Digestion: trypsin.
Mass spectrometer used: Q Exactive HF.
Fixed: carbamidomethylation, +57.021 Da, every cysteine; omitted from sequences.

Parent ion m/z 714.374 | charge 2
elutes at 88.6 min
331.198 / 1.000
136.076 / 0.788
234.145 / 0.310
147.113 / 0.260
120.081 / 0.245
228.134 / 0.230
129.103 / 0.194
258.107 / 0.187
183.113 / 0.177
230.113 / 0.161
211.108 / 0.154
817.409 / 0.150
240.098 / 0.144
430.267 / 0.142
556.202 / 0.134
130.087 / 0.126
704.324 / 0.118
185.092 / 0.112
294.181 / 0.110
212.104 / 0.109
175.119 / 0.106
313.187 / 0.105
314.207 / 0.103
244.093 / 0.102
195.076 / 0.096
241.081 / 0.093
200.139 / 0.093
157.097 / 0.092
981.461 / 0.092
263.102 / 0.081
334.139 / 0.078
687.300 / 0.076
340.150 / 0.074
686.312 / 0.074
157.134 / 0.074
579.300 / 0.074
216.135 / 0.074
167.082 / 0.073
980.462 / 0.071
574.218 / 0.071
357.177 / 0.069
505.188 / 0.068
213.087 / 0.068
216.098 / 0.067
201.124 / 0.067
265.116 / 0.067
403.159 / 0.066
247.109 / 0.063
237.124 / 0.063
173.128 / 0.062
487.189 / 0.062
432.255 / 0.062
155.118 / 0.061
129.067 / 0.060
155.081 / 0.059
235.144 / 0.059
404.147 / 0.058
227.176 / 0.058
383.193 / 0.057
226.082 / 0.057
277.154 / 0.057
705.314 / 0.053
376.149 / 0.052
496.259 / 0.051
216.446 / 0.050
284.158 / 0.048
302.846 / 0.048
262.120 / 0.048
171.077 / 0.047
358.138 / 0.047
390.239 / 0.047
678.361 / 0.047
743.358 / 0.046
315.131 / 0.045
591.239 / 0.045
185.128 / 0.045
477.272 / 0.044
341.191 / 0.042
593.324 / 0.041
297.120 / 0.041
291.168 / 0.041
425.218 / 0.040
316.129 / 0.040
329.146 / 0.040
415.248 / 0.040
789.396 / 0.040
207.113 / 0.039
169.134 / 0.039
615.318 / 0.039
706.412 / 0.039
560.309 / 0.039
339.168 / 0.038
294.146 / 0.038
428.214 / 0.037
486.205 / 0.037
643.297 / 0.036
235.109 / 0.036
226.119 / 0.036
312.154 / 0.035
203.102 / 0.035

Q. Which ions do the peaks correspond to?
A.
y1-18: 129.103
y1-17: 130.087
imm. Y: 136.076
y1: 147.113
internal-PS-28: 157.097
internal-PS-18: 167.082
internal-SL-28: 173.128
internal-SL-18: 183.113
internal-PS: 185.092
internal-SL: 201.124
y2-18: 216.135
internal-LL: 227.176
a2: 230.113
y2: 234.145
internal-YT-28: 237.124
b2-18: 240.098
b2-17: 241.081
internal-YT-18: 247.109
b2: 258.107
internal-YT: 265.116
internal-LY: 277.154
internal-VPS: 284.158
y3-18: 313.187
internal-SLL: 314.207
y3: 331.198
internal-LLY: 390.239
b3-18: 403.159
b3-17: 404.147
y4: 430.267
internal-SLLY: 477.272
b4-17: 505.188
b5-18: 591.239
y5: 593.324
b6-18: 704.324
b6-17: 705.314
y6: 706.412
b7-18: 817.409
b8-18: 980.462
b8-17: 981.461

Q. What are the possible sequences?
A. QEYTSLLYVPSK (confident)
Probable co-eluting peptide: LNEAEQVM[+15.9949]AMFK (2+, m/z 713.84): b2 228.134, y2 294.181, b3 357.177, b4 428.214, y4 496.259, y5 643.297